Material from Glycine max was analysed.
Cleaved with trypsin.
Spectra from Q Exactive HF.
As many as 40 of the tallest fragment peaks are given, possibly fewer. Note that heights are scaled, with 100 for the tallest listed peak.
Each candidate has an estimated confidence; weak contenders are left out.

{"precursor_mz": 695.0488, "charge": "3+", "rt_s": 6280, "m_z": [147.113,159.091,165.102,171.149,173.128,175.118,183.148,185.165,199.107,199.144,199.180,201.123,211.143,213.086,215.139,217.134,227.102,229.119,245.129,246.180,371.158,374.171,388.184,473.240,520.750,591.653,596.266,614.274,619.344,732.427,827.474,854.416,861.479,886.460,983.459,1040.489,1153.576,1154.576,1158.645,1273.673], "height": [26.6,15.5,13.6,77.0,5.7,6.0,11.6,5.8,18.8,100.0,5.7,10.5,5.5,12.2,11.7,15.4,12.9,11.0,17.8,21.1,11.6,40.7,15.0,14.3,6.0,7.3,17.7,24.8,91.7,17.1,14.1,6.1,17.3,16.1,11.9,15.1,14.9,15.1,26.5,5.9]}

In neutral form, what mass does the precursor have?
2082.125 Da, found by subtracting 1.00728 from the m/z and multiplying the difference by 3.

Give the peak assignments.
147.113 -> y1+ | 171.149 -> a2+ | 173.128 -> int(TV-CO) | 183.148 -> int(LP-CO) | 199.107 -> int(PT) | 199.144 -> b2+ | 201.123 -> int(TV) | 211.143 -> int(LP) | 213.086 -> int(DP) | 217.134 -> int(PF-CO) | 227.102 -> int(PE) | 229.119 -> int(VE) | 245.129 -> int(PF) | 246.180 -> y2+ | 371.158 -> int(PEGS) | 374.171 -> int(PFE) | 388.184 -> int(GSKD) | 473.240 -> int(PFEV) | 614.274 -> int(PEGSKD) | 619.344 -> y5+ | 732.427 -> y6+ | 861.479 -> y7+ | 886.460 -> y16++ | 1158.645 -> y10+ | 1273.673 -> y11+

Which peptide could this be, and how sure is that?
VVLPEGSKDPTVEIPFEVK
Match confidence: 99%
Close rivals: n/a

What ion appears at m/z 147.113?
The m/z 147.113 peak is y1+, meaning the last residue (K), charge 1+.

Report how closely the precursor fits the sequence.
Compared with the calculated m/z (695.0489), the error amounts to -0.1 ppm.

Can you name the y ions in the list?
y1, y2, y5, y6, y7, y10, y11 and y16.